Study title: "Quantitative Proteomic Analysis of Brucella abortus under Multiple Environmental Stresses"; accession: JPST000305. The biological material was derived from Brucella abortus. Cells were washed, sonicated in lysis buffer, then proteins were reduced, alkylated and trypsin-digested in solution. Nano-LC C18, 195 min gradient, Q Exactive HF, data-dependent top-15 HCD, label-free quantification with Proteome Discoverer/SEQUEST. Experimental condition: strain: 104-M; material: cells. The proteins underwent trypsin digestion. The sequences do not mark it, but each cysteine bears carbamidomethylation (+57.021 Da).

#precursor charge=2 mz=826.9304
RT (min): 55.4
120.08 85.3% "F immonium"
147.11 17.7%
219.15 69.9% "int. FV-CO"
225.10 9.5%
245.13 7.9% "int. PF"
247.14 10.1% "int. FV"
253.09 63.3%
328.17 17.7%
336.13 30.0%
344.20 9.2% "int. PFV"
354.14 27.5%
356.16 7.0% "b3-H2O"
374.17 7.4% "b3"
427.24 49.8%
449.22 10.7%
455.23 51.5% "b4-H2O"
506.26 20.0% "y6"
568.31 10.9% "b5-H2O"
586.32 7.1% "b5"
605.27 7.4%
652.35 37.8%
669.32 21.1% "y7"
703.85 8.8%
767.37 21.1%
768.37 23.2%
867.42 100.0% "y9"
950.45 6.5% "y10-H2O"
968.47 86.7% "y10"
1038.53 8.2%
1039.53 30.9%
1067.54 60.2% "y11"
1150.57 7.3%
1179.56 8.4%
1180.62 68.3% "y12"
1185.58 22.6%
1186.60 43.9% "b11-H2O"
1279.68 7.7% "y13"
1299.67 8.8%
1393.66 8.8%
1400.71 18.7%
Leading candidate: EPFVLVTPTYGGGSTK
ID confidence: 90%
Mass error: +0.3 ppm | Bond coverage: 7 of 15 | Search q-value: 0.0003 | Protein match: Protein NrdI (nrdI, Q577C7) | Residues: 40-55 | Species: Brucella abortus